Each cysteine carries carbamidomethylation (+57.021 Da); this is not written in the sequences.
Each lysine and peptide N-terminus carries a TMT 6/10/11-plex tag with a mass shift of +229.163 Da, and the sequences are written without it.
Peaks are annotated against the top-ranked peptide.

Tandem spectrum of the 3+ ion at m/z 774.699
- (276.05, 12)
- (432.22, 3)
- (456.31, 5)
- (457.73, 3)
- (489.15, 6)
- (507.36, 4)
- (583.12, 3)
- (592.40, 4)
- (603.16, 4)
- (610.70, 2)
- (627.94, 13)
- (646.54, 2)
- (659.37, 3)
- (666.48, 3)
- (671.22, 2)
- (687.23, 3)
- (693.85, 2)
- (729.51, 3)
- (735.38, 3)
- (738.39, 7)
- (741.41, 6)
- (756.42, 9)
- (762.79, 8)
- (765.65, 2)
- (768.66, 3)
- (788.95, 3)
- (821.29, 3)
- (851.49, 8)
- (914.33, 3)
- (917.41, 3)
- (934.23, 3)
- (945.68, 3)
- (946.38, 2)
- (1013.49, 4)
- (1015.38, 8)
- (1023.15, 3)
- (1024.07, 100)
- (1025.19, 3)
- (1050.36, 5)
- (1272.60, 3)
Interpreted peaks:
276.05  y2
432.22  y3
489.15  y4
592.40  b10-H2O++
627.94  b11-H2O++
851.49  b14-H2O++
914.33  b7
917.41  b15++
1013.49  b8
1024.07  b17++
1050.36  y8
1272.60  b11
Top hit: AAEGVQEVSTACTWNGRPC [highly likely]
Elemental formula: C93[13C]4H153N28[15N]O33S2
Calculated mass: 2321.0732 Da
Protein match: Alpha-1-syntrophin (SNTA1, Q13424)
Residues: 403-421
Taxon: Homo sapiens
Cleavage: one end was not made by the enzyme

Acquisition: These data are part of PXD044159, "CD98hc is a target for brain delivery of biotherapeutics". The sample material stems from Homo sapiens. The study engineers an Fc-based transport vehicle binding CD98hc (SLC3A2) to carry antibodies across the blood-brain barrier, and characterises its kinetics and biodistribution in knock-in mice and cynomolgus monkeys. These runs are TMT-multiplexed proteomics of isolated brain vessels (capillaries), likely used to profile membrane transporter targets such as CD98hc at the blood-brain barrier. The runs are two TMT sets, each split into 8 high-pH fractions. Protein cleavage by trypsin. Acquired on Orbitrap Fusion with CID. Low-resolution MS/MS; allow 0.5 m/z on fragment masses.